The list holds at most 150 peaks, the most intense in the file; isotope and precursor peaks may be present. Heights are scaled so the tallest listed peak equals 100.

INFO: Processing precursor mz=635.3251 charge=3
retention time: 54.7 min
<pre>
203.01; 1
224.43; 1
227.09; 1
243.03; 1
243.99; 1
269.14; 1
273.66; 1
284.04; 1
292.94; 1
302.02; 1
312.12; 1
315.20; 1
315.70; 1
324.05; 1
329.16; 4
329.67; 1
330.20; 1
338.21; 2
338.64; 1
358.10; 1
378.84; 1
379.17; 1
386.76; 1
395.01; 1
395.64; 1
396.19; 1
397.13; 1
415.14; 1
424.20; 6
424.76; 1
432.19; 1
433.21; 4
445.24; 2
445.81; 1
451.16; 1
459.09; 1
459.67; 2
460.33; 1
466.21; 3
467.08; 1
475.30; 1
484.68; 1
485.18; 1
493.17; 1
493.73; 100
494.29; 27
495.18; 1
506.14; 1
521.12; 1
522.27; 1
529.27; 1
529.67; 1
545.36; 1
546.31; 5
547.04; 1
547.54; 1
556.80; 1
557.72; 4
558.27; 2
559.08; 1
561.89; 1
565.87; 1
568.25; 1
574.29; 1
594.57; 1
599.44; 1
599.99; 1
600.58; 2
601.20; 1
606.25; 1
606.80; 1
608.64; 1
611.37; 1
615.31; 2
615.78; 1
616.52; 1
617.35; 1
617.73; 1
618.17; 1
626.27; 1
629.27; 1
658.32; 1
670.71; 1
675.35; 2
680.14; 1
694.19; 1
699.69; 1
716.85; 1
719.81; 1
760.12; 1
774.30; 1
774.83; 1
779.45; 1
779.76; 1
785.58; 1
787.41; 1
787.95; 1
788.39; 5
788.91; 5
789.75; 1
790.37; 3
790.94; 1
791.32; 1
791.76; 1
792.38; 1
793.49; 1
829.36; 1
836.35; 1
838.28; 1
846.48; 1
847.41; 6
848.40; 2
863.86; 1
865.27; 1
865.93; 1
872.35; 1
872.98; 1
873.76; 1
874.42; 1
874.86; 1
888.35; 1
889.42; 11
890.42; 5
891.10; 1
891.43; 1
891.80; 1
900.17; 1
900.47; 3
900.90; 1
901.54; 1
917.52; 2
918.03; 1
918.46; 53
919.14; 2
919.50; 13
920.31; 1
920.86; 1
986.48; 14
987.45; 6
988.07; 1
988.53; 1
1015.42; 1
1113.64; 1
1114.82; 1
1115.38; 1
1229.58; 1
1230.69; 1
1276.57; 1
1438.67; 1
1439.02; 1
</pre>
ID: [TMTpro]-QLEDGAPPYYHPGR (confidence 99%)
Molecular formula: C80[13C]7H127N21[15N]2O25
Theoretical neutral mass: 1902.9549 Da
Precursor mass error: -0.8 ppm
Intensity explained: 69%
Bonds covered: 9 of 13
From protein: Pyruvate dehydrogenase E1 component (KY5_2447, A0A291Q7I9)
Species: Streptomyces formicae
Annotated peaks:
y(3) 329.16
b(3)(2+) 338.21
b(5)(2+) 424.20
b(1) 433.21
y(7)(2+) 445.24
y(4) 466.21
y(4)+i 467.08
y(8)(2+) 493.73
b(2) 546.31
y(10)(2+) 557.72
b(3) 675.35
b(11)(2+) 788.39
b(4) 790.37
b(5) 847.41
b(5)+i 848.40
y(7) 889.42
b(6)-18 900.47
b(6) 918.46
y(8) 986.48
y(8)+i 987.45

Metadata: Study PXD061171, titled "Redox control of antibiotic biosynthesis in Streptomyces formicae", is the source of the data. Taxon: Streptomyces formicae. Experimental condition: material: whole-cell biomass; medium: SFM agar; time: 5 days growth. The sample was digested using trypsin. Spectra from Orbitrap Eclipse, fragmentation method CID. Fragments were measured at unit resolution, so match them within 0.5 m/z.